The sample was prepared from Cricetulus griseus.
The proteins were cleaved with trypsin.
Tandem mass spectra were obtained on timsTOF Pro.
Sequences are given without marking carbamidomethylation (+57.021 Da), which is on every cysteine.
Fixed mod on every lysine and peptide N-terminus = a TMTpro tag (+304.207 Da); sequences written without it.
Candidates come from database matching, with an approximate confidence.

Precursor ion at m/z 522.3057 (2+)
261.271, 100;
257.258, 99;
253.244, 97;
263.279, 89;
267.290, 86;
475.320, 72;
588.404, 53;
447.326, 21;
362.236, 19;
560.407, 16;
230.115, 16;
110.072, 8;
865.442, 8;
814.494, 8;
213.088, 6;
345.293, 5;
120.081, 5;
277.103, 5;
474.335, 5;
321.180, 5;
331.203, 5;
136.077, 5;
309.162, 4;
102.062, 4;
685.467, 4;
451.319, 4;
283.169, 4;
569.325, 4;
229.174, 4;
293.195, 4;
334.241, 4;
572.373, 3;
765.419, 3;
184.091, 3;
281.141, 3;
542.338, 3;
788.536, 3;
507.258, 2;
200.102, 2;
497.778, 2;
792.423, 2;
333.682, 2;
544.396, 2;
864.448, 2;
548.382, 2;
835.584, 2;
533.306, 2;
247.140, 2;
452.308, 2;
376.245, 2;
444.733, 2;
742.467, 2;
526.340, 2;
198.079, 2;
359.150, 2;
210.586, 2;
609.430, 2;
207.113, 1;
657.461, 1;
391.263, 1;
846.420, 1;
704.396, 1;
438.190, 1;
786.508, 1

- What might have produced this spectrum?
  GLLPEPN
Conf.: 90%
Lower-ranked matches: none

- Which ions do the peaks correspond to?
  230.115 y2 | 359.150 y3 | 362.236 b1 | 475.320 b2 | 588.404 b3 | 685.467 b4 | 814.494 b5 | 213.088 y2-17 | 438.190 y4-18 | 334.241 a1 | 447.326 a2 | 560.407 a3 | 657.461 a4 | 786.508 a5

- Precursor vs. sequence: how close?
  Computed m/z 522.3065, giving -1.4 ppm error.